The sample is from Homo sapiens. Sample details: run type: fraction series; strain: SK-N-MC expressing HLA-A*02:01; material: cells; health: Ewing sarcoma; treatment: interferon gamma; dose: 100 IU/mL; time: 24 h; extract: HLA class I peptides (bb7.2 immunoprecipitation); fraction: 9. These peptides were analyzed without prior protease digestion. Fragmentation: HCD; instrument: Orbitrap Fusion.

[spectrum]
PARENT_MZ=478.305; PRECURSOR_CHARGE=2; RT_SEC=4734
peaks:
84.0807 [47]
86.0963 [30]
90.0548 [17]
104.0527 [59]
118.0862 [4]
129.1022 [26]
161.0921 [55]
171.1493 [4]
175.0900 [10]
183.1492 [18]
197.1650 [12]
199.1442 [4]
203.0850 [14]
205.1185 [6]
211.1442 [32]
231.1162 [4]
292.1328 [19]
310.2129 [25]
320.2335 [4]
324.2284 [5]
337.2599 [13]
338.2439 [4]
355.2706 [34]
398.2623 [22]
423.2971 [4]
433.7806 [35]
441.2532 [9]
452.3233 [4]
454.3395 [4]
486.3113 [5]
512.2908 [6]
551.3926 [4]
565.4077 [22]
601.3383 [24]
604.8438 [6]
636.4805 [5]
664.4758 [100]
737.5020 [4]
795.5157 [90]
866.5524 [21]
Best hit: KLLPLVMAA, 99%
Molecular formula: C45H82N10O10S; Calculated monoisotopic mass: 954.5936 Da; Cleavages seen: 6 of 8; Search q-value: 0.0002; From protein: Cell division control protein 45 homolog (CDC45, O75419); Protein positions: 487-495; Protein's organism: Homo sapiens
Explained peaks:
* 84.08 = Imm-K-NH3
* 86.10 = Imm-L/I
* 90.05 = y1
* 104.05 = Imm-M
* 161.09 = y2
* 175.09 = MA-CO internal
* 183.15 = LP-CO internal
* 203.09 = MA internal
* 211.14 = LP internal
* 231.12 = VM internal
* 292.13 = y3
* 310.21 = PLV internal
* 324.23 = b6-NH3(2+)
* 337.26 = b3-H2O
* 338.24 = b3-NH3
* 355.27 = b3
* 398.26 = b7(2+)
* 423.30 = LPLV internal
* 433.78 = b8(2+)
* 441.25 = PLVM internal
* 452.32 = b4
* 512.29 = PLVMA internal
* 565.41 = b5
* 601.34 = y6
* 636.48 = a6
* 664.48 = b6
* 795.52 = b7
* 866.55 = b8